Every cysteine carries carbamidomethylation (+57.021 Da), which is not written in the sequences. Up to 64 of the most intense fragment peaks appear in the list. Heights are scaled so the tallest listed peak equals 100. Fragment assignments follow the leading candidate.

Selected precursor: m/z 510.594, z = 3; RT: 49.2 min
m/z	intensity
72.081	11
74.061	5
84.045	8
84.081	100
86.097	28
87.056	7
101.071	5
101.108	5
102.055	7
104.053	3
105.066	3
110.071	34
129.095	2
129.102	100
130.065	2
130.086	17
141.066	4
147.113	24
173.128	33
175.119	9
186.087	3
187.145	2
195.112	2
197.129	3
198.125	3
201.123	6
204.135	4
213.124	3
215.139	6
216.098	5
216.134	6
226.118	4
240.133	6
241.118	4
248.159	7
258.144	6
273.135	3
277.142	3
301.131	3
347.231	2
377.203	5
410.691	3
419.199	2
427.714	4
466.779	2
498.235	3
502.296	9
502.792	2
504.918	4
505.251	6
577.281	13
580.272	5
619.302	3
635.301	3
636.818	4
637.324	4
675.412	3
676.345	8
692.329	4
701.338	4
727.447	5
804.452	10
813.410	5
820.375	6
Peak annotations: 72.081 (imm V), 74.061 (y1++), 84.045 (imm E-H2O), 84.081 (imm K-NH3), 86.097 (imm L/I), 101.071 (imm Q), 101.108 (a1), 102.055 (imm E), 104.053 (imm M), 110.071 (imm H), 129.102 (y1-H2O), 130.086 (y1-NH3), 147.113 (y1), 240.133 (b2-H2O), 241.118 (b2-NH3), 258.144 (b2), 377.203 (y3), 419.199 (b7-NH3++), 427.714 (b7++), 504.918 (prec-NH3+++), 505.251 (prec-NH3+++ M+1), 577.281 (y5), 580.272 (y10++), 619.302 (b11-NH3++), 636.818 (y11++), 637.324 (y11++ M+1), 676.345 (y6), 692.329 (b12++), 701.338 (y12++), 813.410 (y7)
Best match: KELSQMHVAETEK (prob. 99%)
Modifications: none | Molecular formula: C64H108N18O23S | Explained intensity: 72% | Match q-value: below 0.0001 | Observed mass: 1528.760 Da | Order not fixed by the main ion series: S4-M6, A9-E10, T11-E12

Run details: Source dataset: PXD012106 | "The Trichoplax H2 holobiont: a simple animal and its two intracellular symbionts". Species: Trichoplax sp. H2. Sample details: material: whole animals. Protease: trypsin. Run on Q Exactive, fragmented with HCD.